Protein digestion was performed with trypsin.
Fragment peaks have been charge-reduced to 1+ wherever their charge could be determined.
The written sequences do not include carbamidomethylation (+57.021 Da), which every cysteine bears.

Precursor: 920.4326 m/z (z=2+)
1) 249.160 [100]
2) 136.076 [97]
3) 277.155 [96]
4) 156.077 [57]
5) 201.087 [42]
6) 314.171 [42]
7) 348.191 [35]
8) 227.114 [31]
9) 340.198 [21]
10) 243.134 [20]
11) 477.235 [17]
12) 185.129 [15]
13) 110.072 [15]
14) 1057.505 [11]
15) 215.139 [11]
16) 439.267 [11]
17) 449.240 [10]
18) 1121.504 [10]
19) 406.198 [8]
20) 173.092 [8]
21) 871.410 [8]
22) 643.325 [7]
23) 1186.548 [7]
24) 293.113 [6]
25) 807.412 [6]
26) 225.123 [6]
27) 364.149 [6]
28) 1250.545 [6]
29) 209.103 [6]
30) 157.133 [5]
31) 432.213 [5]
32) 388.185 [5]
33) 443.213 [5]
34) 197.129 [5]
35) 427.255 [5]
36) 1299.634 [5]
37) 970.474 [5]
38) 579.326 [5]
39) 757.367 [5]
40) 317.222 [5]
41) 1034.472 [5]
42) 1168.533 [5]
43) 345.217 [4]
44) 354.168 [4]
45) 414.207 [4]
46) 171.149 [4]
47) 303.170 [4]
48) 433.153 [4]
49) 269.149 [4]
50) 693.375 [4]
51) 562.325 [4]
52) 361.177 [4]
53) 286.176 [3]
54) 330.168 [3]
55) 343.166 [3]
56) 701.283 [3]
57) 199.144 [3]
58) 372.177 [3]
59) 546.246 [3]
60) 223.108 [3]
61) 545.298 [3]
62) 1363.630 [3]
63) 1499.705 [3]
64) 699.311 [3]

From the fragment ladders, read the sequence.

The neutral mass of the precursor (m/z 920.4326, 2+) is 1838.851 Da.

The y series goes from the C-terminus, and its starting value is water plus a proton (19.018):
y1 156.077: +137.059 = H
y2 227.114: +71.037 = A
y3 340.198: +113.084 = L/I
y4 439.267: +99.069 = V
y6 643.325: +204.058 = a gap (could be G + M(+15.99), in either order)
y7 757.367: +114.042 = N
y8 871.410: +114.043 = N
y9 1034.472: +163.062 = Y
y10 1121.504: +87.032 = S
y11 1250.545: +129.041 = E
y12 1363.630: +113.085 = L/I
From: last y ion; to: whole peptide (MH+); difference: 476.23 = a gap that this step does not resolve

The b series is read from the N-terminus and starts from a proton (1.007):
b2 277.155: +276.148 = a gap (could be L/I + Y, in either order)
b3 348.191: +71.036 = A
b4 477.235: +129.044 = E

These singly charged ions give only part of the sequence: [276.148 Da]AELESYNN[204.058 Da]VLAH. Any L could be I.

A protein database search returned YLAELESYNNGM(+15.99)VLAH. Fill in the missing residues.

276.148 Da is YL, whose residues add up to 276.147.
204.058 Da is GM(+15.99), whose residues add up to 204.057.
Its calculated mass is 1838.851 Da, and the precursor gives 1838.851.

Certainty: near certain, 99%
Peaks accounted for: {"156.077": "y1", "227.114": "y2", "340.198": "y3", "439.267": "y4", "643.325": "y6", "757.367": "y7", "871.410": "y8", "1034.472": "y9", "1121.504": "y10", "1250.545": "y11", "1363.630": "y12", "277.155": "b2", "348.191": "b3", "477.235": "b4", "209.103": "y2-H2O", "579.326": "y6-CH4SO", "807.412": "y8-CH4SO", "970.474": "y9-CH4SO", "1057.505": "y10-CH4SO", "1186.548": "y11-CH4SO", "1299.634": "y12-CH4SO", "1499.705": "y14-CH4SO", "249.160": "a2", "449.240": "a4", "157.133": "int LA-CO", "173.092": "int AE-CO", "185.129": "int LA", "201.087": "int AE", "215.139": "int EL-CO", "225.123": "int EL-H2O", "243.134": "int EL", "314.171": "int LAE", "330.168": "int LES", "354.168": "int ELE-H2O", "372.177": "int ELE", "427.255": "int LAEL", "433.153": "int NNGM(+15.99)", "443.213": "int AELE", "110.072": "imm. H", "136.076": "imm. Y"}